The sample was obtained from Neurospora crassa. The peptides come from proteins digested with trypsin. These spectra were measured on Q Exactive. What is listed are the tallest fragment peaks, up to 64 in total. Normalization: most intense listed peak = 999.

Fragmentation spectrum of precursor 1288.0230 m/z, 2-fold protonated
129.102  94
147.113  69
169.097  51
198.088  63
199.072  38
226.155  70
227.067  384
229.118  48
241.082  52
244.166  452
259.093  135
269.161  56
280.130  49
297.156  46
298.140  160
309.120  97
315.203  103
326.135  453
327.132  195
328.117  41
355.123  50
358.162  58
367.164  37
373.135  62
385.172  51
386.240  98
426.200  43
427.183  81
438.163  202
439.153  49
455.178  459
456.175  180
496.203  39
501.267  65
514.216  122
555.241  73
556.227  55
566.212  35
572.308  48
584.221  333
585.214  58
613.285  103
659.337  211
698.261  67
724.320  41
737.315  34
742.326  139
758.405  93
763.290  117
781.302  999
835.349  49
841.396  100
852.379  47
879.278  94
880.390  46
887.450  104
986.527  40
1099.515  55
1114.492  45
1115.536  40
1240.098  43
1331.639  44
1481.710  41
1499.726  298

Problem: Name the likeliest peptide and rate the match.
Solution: [Acetyl]-S[Phospho]DVEENT[Phospho]VPASEEVEVSADAAPK
Estimated confidence: 0.99

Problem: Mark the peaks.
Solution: y1 (147.11), y2 (244.17), y3 (315.20), y4 (386.24), y5 (501.27), y6 (572.31), y7 (659.34), y8 (758.41), y9 (887.45), y13 (1331.64), y15 (1499.73), y1-H2O (129.10), y2-H2O (226.16), y15-H2O (1481.71), b2-H3PO4 (227.07), b3-H3PO4 (326.14), b4-H3PO4 (455.18), b5-H3PO4 (584.22), b6-H3PO4 (698.26), b7-H3PO4 (879.28), int(PA) (169.10), int(VE) (229.12), int(EE-H2O) (241.08), int(EE) (259.09), int(EEN-H2O) (355.12), int(VEE) (358.16), int(EEN) (373.14), int(PASE) (385.17), int(PASEE) (514.22), int(PASEEV) (613.29)

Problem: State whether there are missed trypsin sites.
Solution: None were missed.

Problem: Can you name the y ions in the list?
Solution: y1, y2, y3, y4, y5, y6, y7, y8, y9, y13 and y15.

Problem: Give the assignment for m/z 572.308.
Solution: For m/z 572.308, the assignment is y6: the last 6 residues (ADAAPK), charge 1+.

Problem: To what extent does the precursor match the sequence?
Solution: Compared with the calculated m/z (1288.0222), the error amounts to +0.6 ppm.